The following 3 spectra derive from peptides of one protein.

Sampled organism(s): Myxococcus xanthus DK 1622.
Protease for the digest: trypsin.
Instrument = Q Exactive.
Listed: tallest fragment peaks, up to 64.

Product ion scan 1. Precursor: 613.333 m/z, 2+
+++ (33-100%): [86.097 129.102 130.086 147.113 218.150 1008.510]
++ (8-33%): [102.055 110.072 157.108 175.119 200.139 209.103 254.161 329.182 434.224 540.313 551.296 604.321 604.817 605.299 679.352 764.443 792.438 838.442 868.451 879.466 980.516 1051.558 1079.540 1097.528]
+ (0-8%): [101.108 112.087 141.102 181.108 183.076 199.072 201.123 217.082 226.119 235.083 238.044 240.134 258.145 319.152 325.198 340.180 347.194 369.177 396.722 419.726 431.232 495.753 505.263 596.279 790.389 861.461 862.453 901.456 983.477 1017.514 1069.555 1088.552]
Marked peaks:
147.113 → y1 +K
218.150 → y2 +A
347.194 → y3 +E
434.224 → y4 +S
901.456 → y8
1069.555 → y10 +PA
254.161 → b2 +RP
325.198 → b3 +A
551.296 → b5 +PE
679.352 → b6 +Q
340.180 → b6^2+
792.438 → b7 +L
396.722 → b7^2+
879.466 → b8 +S
1008.510 → b9 +E
1079.540 → b10 +A
129.102 → y1-H2O
130.086 → y1-NH3
200.139 → y2-H2O
201.123 → y2-NH3
329.182 → y3-H2O
861.461 → b8-H2O
431.232 → b8-H2O^2+
495.753 → b9-H2O^2+
764.443 → a7
980.516 → a9
1051.558 → a10
604.321 → parent-H2O^2+
604.817 → parent-NH3^2+
199.072 → internal SE-H2O
217.082 → internal SE
86.097 → imm. L/I
101.108 → imm. K
102.055 → imm. E
112.087 → imm. R-NH3
Putative IDs:
1) RPAPEQLSEAK, high, 99%

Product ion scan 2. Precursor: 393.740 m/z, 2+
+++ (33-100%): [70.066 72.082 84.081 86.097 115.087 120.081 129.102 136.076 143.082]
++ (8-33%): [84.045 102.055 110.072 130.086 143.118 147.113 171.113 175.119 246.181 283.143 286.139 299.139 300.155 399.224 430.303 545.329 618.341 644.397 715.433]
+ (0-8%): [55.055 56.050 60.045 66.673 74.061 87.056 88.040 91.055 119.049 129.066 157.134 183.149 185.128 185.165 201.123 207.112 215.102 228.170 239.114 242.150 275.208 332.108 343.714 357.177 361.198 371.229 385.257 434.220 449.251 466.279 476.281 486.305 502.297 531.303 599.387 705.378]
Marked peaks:
147.113 → y1 +K
246.181 → y2 +V
430.303 → y4 +AL
545.329 → y5 +D
644.397 → y6 +V
715.433 → y7 +A
143.082 → b2 +AA
242.150 → b3 +V
357.177 → b4 +D
129.102 → y1-H2O
130.086 → y1-NH3
228.170 → y2-H2O
115.087 → a2
143.118 → internal AV-CO
157.134 → internal AL-CO
171.113 → internal AV
185.128 → internal AL
215.102 → internal VD
286.139 → internal AVD
300.155 → internal DAL
399.224 → internal VDAL
72.082 → imm. V
84.081 → imm. K-NH3
86.097 → imm. L/I
88.040 → imm. D
Putative IDs:
1) AAVDALVK, high, 99%

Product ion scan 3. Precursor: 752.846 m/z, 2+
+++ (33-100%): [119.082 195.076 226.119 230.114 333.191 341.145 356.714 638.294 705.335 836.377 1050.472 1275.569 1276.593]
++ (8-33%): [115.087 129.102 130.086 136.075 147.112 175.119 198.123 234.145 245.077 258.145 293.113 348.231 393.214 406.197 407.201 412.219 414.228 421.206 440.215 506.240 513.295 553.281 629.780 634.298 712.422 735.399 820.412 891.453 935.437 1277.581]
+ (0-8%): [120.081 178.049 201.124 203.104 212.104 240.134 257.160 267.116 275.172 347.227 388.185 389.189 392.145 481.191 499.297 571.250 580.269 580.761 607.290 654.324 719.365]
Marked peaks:
147.112 → y1 +K
275.172 → y2 +Q
506.240 → y4 +C(cam)A
634.298 → y5 +Q
705.335 → y6 +A
836.377 → y7 +M
935.437 → y8 +V
1050.472 → y9 +D
638.294 → y11^2+ +PQ
230.114 → b2 +TQ
129.102 → y1-H2O
130.086 → y1-NH3
257.160 → y2-H2O
258.145 → y2-NH3
580.761 → y10-H2O^2+
629.780 → y11-NH3^2+
212.104 → b2-H2O
341.145 → internal PQD
440.215 → internal PQDV
Putative IDs:
1) TQPQDVMAQC(cam)AQK, high, 99%

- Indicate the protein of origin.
  Conserved domain protein (MXAN_1732, Q1DBJ1).

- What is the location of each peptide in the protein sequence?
  AAVDALVK (150-157), RPAPEQLSEAK (308-318), TQPQDVMAQCAQK (676-688).

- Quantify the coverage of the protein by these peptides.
  32 of the 781 residues, or 4%.